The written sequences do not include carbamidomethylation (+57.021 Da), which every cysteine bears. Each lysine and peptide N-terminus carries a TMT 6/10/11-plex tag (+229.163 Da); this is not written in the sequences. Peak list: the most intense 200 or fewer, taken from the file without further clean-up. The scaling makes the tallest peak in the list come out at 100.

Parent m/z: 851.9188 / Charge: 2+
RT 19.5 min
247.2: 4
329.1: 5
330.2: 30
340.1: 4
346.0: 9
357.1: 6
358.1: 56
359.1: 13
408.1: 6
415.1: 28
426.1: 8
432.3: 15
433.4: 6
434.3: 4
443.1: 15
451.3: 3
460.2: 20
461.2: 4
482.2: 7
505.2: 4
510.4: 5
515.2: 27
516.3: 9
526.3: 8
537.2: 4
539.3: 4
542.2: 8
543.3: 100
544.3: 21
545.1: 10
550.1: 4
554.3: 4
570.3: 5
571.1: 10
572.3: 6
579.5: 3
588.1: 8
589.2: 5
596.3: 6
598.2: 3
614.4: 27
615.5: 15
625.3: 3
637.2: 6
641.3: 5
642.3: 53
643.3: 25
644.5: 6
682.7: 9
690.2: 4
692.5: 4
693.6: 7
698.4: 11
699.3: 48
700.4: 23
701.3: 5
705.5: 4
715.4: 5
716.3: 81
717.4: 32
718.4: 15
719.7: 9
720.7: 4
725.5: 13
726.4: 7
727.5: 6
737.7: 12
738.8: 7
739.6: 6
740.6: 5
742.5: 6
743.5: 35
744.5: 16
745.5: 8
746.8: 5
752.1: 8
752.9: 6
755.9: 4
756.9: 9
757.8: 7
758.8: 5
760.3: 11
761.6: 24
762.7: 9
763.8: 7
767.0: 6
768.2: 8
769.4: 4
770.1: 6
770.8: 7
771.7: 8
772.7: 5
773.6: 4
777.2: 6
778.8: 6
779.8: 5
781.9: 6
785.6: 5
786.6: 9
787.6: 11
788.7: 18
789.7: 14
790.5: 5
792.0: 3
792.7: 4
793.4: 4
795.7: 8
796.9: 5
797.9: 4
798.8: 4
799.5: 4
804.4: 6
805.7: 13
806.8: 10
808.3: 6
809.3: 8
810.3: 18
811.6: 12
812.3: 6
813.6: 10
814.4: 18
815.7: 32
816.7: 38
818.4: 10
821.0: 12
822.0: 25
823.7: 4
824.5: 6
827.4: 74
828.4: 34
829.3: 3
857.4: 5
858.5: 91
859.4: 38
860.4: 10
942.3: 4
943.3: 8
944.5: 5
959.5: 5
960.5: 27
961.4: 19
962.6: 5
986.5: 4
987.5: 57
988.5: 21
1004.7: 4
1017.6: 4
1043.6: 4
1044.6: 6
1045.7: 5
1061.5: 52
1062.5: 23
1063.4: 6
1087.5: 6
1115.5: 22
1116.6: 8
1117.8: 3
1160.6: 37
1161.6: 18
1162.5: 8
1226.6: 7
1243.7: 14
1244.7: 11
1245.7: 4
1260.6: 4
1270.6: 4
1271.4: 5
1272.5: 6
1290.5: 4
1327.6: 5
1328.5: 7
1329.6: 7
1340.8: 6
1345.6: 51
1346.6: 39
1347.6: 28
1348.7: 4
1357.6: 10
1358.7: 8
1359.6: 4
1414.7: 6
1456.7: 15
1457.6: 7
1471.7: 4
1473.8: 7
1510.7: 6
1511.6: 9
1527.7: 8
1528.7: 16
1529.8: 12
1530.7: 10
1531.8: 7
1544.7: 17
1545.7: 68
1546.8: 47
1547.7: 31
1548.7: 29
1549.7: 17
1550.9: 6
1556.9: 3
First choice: QGQVTDEQQNGGGR
Confidence: very strong
Modified residues: only the fixed ones | Precursor error: -0.2 ppm | Explained intensity: 49% | Backbone bonds with an ion: 13 of 13
Matched peaks: 460.2 -> y5; 588.1 -> y6; 716.3 -> y7; 960.5 -> y9; 1061.5 -> y10; 1160.6 -> y11; 1345.6 -> y13; 358.1 -> b1; 415.1 -> b2; 543.3 -> b3; 642.3 -> b4; 743.5 -> b5; 858.5 -> b6; 987.5 -> b7; 1115.5 -> b8; 1243.7 -> b9; 1357.6 -> b10; 1414.7 -> b11; 1471.7 -> b12; 1528.7 -> b13; 329.1 -> y4-NH3; 570.3 -> y6-H2O; 699.3 -> y7-NH3; 1270.6 -> y12-H2O; 1327.6 -> y13-H2O; 1328.5 -> y13-NH3; 526.3 -> b3-NH3; 625.3 -> b4-NH3; 725.5 -> b5-H2O; 1226.6 -> b9-NH3; 1510.7 -> b13-H2O; 1511.6 -> b13-NH3; 330.2 -> a1; 515.2 -> a3; 614.4 -> a4; 715.4 -> a5; 359.1 -> b1 isotope; 461.2 -> y5 isotope; 544.3 -> b3 isotope; 643.3 -> b4 isotope; 700.4 -> y7-NH3 isotope; 717.4 -> y7 isotope; 744.5 -> b5 isotope; 859.4 -> b6 isotope; 961.4 -> y9 isotope; 988.5 -> b7 isotope; 1062.5 -> y10 isotope; 1116.6 -> b8 isotope; 1161.6 -> y11 isotope; 1244.7 -> b9 isotope; 1346.6 -> y13 isotope; 1358.7 -> b10 isotope; 1529.8 -> b13 isotope

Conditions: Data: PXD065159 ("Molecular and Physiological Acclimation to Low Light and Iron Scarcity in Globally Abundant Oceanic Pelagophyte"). Sample species: Pelagomonas calceolata. Recorded for this sample: strain: CCMP1756; material: cells; medium: Aquil synthetic seawater; mixed conditions: iron replete, deplete and resupply at high and low light, day and night, plus pooled reference; fraction: 4. Protease used: trypsin. Instrument and fragmentation method: LTQ Orbitrap Velos, CID. Fragment tolerance: 0.5 m/z.